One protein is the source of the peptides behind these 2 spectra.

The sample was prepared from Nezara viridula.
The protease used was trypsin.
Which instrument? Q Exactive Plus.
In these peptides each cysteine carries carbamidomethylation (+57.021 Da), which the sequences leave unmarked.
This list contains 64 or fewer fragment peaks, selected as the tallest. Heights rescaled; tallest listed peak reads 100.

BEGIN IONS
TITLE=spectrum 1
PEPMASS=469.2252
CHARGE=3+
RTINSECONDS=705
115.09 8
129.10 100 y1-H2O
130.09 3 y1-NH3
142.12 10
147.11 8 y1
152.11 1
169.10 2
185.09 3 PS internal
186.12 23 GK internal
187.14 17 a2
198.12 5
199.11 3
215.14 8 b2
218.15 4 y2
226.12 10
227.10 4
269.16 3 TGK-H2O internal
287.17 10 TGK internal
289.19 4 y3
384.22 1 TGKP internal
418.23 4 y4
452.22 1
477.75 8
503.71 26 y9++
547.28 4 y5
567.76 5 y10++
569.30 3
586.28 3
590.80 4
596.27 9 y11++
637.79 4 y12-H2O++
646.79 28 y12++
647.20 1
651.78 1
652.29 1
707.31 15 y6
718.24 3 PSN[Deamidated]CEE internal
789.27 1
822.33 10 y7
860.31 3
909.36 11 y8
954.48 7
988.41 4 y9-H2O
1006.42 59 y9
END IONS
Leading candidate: ITGKPSN[Deamidated]CEEAAK [99%]

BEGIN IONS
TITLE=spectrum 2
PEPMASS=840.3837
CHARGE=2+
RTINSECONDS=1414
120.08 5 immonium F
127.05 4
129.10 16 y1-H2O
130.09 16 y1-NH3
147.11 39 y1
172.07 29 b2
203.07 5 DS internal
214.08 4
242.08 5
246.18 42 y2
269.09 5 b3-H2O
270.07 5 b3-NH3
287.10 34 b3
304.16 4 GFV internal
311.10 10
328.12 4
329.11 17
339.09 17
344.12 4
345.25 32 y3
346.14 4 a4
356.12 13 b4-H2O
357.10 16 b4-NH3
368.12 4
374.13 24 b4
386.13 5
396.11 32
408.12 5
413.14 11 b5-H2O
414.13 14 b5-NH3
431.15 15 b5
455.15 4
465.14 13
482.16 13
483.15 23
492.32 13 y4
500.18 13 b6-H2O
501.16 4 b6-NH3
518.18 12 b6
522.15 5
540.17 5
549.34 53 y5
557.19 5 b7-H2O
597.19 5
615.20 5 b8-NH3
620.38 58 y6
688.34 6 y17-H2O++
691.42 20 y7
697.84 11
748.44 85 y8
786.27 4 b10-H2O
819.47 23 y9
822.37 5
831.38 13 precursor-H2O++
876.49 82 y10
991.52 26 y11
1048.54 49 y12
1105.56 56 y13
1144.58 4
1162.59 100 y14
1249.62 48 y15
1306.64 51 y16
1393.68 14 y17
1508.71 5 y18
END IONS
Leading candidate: GNDSGSGGGN[Deamidated]GAGAAGFVVK [99%]

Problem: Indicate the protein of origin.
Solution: K Homology domain-containing protein (NEZAVI_LOCUS5212, A0A9P0H3T1).

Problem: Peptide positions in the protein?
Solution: ITGKPSNCEEAAK (922-934), GNDSGSGGGNGAGAAGFVVK (1183-1202).

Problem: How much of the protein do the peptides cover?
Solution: In residues: 33 of 1236, or 3%.